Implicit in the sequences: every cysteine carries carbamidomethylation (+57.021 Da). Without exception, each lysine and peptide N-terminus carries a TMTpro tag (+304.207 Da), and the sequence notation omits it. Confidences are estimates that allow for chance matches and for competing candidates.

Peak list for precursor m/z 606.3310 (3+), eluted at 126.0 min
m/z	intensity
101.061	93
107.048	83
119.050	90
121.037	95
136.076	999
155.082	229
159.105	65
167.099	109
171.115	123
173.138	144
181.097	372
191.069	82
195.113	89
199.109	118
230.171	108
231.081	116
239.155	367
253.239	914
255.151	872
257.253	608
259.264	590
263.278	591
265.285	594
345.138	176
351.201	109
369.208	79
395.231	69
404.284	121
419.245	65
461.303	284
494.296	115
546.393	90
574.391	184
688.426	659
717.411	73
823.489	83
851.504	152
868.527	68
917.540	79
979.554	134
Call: VGINYQPPTVVPGGD (0.99)
PTMs: only the fixed ones
Molecular formula: C76[13C]7H130N18[15N]2O25
Precursor mass error: +1.1 ppm
Bonds covered: 8 of 14
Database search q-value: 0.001
Measured neutral mass: 1815.971 Da
Termini: one end was not made by the enzyme
Peak identities: 136.08 imm Y, 191.07 y2, 345.14 y4, 395.23 int(PPTV), 404.28 b1, 461.30 b2, 494.30 int(PPTVV), 546.39 a3, 574.39 b3, 688.43 b4, 851.50 b5, 979.55 b6

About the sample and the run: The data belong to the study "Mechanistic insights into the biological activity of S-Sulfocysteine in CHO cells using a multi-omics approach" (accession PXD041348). The sample material stems from Cricetulus griseus. Sample details: run type: fraction series; strain: CHO-K1 GS; material: cells; extract: tryptic peptides, high pH reversed-phase fraction; fraction: fraction 2. Protein digestion was performed with trypsin. MS instrument: timsTOF Pro.